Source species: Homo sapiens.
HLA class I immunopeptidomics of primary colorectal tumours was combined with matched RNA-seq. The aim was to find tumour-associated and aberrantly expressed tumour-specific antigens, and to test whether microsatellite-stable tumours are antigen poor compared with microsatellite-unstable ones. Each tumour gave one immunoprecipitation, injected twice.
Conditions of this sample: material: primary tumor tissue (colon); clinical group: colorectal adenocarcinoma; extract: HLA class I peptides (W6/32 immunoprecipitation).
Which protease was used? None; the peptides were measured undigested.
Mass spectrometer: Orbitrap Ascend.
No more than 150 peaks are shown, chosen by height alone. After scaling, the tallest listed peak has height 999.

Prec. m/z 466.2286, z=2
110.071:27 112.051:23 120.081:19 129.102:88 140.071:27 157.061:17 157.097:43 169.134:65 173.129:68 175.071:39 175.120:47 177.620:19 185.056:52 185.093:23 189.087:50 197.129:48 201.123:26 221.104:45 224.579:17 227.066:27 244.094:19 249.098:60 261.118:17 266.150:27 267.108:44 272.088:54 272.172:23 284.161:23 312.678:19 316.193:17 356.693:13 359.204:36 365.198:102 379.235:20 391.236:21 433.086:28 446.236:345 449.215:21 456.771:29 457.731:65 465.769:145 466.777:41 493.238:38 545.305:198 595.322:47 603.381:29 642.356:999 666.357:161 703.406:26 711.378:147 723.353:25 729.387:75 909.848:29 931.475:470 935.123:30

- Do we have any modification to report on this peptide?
  No modifications to list.

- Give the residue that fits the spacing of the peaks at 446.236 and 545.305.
  That is a gap of 99.069, so it matches valine (V) (residue mass 99.068).

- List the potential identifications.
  {"DSSPVSSPR": "99%"}

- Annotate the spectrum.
  int. SP-CO 157.10, int. PV-CO 169.13, a2 175.07, y1 175.12, b2-H2O 185.06, int. SP 185.09, int. PV 197.13, int. SPV-H2O 266.15, b3-H2O 272.09, y2 272.17, int. SPV 284.16, y6-H2O++ 312.68, y3 359.20, y7++ 365.20, y4 446.24, y5 545.31, y6 642.36, y7-H2O 711.38, y7 729.39

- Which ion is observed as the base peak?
  For m/z 642.356, the assignment is y6: the last 6 residues (PVSSPR), charge 1+.